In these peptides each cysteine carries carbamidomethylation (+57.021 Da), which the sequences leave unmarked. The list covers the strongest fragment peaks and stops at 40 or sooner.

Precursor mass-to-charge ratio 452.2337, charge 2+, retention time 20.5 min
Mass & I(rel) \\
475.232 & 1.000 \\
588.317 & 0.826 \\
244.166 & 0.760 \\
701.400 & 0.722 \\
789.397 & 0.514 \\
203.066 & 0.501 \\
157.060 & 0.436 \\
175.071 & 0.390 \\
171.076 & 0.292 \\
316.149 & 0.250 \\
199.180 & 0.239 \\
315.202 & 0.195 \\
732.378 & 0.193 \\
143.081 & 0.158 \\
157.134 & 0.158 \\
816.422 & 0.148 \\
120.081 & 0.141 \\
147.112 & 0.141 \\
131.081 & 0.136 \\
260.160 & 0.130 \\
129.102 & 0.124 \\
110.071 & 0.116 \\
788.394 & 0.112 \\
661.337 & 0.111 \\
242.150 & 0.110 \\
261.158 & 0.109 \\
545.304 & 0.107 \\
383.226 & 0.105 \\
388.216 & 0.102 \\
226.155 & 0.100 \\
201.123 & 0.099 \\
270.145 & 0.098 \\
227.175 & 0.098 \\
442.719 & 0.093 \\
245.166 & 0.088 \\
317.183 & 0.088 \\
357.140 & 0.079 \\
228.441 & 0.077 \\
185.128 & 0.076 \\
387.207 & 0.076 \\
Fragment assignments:
mz,ion
475.232,y4
588.317,y5
244.166,y2
701.400,y6
203.066,b2
175.071,a2
316.149,b3
199.180,internal-LI-CO
315.202,y3
816.422,y7
147.112,y1
129.102,y1-H2O
226.155,y2-H2O
227.175,internal-LI
387.207,internal-LIC
Rank 1: SDLICAPK
P(correct): 99%
Could also be: none close
PTMs: only the fixed ones
Monoisotopic mass: 902.4532 Da
Matched intensity: 60%
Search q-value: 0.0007
Precursor neutral mass: 902.453 Da
Order not shown by the fragments: none

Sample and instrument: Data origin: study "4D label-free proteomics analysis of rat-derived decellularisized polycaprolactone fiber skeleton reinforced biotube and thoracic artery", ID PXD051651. Species of origin: Rattus norvegicus. Sample details: material: decellularized polycaprolactone fiber reinforced biotube. The proteins had been digested by trypsin. The fragmentation method was HCD, and the measurements were made on Orbitrap Fusion.